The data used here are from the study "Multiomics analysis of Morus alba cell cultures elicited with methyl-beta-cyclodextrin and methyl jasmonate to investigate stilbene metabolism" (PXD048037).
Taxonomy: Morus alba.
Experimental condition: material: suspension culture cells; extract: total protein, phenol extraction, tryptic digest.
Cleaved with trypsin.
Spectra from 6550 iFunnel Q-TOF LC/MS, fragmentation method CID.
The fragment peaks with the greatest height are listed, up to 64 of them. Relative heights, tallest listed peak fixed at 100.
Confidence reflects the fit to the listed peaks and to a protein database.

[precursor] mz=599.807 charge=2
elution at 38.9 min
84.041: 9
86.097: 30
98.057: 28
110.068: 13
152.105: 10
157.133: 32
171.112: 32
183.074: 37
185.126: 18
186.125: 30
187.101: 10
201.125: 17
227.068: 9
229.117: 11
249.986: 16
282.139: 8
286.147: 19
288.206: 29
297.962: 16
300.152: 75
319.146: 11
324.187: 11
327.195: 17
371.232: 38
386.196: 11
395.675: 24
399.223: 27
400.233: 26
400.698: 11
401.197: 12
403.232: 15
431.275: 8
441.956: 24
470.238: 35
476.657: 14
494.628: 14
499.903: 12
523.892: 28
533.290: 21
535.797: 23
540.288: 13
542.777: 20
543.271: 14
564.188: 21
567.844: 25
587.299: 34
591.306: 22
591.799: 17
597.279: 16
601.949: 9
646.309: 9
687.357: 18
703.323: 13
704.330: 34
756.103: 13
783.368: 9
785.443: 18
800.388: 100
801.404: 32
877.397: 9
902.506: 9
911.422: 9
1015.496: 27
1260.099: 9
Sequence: LGEVPGQDDLR - 99%
Mods: none
Elemental formula: C50H83N15O19
Theoretical neutral mass: 1197.5990 Da
Source protein: Transcription factor HBP-1a (L484_007879, W9R1Z8)
Measured neutral mass: 1197.599 Da
Marked peaks:
m/z 288.21: y2
m/z 403.23: y3
m/z 646.31: y5
m/z 703.32: y6
m/z 800.39: y7
m/z 400.70: y7++
m/z 543.27: y10++
m/z 171.11: b2
m/z 300.15: b3
m/z 399.22: b4
m/z 911.42: b9
m/z 386.20: y3-NH3
m/z 783.37: y7-NH3
m/z 86.10: L/I immonium